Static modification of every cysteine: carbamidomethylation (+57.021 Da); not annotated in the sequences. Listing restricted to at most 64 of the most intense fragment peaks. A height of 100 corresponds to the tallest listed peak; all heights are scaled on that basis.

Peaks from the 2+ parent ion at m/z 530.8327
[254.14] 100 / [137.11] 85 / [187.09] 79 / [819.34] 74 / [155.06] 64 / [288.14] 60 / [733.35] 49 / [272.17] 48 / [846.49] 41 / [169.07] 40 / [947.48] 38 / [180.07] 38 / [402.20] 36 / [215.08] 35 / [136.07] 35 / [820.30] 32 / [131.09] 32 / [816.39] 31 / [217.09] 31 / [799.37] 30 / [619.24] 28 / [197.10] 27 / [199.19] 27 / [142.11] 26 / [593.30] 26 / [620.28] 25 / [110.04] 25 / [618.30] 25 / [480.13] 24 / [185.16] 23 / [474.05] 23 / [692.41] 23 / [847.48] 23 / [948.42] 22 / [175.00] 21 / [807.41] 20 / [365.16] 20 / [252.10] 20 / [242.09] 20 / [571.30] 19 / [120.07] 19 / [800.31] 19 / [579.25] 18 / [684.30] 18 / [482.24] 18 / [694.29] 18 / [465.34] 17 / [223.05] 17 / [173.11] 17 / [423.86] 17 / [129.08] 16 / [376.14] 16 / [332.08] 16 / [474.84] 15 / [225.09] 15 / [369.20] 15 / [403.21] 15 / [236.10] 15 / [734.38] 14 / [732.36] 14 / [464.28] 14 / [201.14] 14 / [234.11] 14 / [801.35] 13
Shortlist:
#1 LTLDK(+8)LDVK(+8): very high
PTMs: a heavy SILAC label on K5 and a heavy SILAC label on K9 | Formula: C35[13C]12H85N7[15N]4O15 | Precursor mass error: -0.2 ppm | Share of listed intensity explained: 41% | Backbone bonds with an ion: 8 of 8 | From protein: Phosphoglycerate kinase 1 (PGK1, P00558) | Organism: Homo sapiens | Residues the ladder does not order: none
Explained peaks:
ion	m/z
y1-H2O	137.11
y1	155.06
a2	187.09
b2-H2O	197.10
b2	215.08
y2-H2O	236.10
y2	254.14
y3	369.20
y7++	423.86
y4-H2O	464.28
y4	482.24
b5	579.25
y5	618.30
b6	692.41
y6	733.35
y6 13C	734.38
b7	807.41
y7	846.49
y7 13C	847.48
y8	947.48
y8 13C	948.42

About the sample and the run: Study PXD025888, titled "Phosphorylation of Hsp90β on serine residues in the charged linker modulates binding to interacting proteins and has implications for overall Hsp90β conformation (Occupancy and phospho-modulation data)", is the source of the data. Taxon: Homo sapiens. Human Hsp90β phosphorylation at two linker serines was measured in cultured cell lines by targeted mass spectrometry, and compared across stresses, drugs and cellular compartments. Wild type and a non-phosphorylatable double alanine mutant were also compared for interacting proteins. The data come from Orbitrap Fusion. The fragment scans are low resolution (about ±0.5 m/z).